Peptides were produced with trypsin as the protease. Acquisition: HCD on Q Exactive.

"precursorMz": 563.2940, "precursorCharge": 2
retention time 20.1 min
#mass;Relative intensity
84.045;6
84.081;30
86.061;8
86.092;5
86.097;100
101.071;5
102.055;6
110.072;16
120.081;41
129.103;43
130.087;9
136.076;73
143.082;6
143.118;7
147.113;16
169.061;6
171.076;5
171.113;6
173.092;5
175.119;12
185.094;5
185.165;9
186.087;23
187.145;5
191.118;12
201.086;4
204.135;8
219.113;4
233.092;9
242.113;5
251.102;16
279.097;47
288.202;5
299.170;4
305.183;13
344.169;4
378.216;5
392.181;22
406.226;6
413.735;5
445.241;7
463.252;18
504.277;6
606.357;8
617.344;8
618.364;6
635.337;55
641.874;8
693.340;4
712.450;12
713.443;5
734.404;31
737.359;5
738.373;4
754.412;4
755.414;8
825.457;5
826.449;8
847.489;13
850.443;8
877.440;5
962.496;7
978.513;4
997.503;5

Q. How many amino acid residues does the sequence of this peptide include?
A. Its length is 11 residues.

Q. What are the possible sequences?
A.
  YDLVATGTTGK (confidence 0.99)

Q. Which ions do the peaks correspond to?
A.
m/z 147.113: y1 +K
m/z 204.135: y2 +G
m/z 305.183: y3 +T
m/z 406.226: y4 +T
m/z 463.252: y5 +G
m/z 635.337: y7 +AT
m/z 734.404: y8 +V
m/z 847.489: y9 +L
m/z 279.097: b2 +YD
m/z 392.181: b3 +L
m/z 129.103: y1-H2O
m/z 130.087: y1-NH3
m/z 445.241: y5-H2O
m/z 251.102: a2
m/z 143.118: internal VA-CO
m/z 171.113: internal VA
m/z 173.092: internal AT
m/z 84.081: Imm-K-NH3
m/z 86.097: Imm-L/I
m/z 136.076: Imm-Y